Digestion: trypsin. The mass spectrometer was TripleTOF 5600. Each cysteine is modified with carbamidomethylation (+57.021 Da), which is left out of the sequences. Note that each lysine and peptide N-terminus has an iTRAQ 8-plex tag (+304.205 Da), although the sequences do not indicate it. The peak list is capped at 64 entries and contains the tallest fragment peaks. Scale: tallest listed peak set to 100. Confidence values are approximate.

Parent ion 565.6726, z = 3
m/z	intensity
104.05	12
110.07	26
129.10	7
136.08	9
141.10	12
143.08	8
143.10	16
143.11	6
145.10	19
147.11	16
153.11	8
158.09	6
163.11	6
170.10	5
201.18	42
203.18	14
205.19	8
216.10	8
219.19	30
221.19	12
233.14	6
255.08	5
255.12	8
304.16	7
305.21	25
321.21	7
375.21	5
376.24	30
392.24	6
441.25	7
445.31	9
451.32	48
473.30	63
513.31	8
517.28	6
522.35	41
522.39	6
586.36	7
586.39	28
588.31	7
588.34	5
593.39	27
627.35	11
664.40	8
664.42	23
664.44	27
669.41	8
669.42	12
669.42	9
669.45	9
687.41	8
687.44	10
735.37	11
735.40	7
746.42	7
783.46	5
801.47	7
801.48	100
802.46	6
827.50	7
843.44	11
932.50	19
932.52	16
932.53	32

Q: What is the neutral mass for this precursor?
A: Taking the proton mass 1.00728 off the m/z and then multiplying by 3 gives 1693.996 Da.

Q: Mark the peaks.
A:
- y(1), 451.32
- y(2), 522.35
- y(3), 593.39
- b(2), 473.30
- b(3), 586.39
- b(5), 801.48
- b(6), 932.52
- b(4)-H2O, 669.42
- b(5)-H2O, 783.46
- a(2), 445.31
- internal AA, 143.08
- Imm-M, 104.05

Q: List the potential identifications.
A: PALTNMVAAAK 0.99

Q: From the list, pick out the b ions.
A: b2, b3, b5 and b6.

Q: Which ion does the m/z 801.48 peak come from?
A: The ion observed at m/z 801.48 is b(5). It represents the first 5 residues (PALTN), charge 1+.

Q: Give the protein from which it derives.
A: 5-methyltetrahydropteroyltriglutamate--homocysteine S-methyltransferase (Ahy_B06g084100, A0A444YR86), residues 783 to 793; it is shared, with other genes numbering 1.

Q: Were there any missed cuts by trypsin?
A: None present.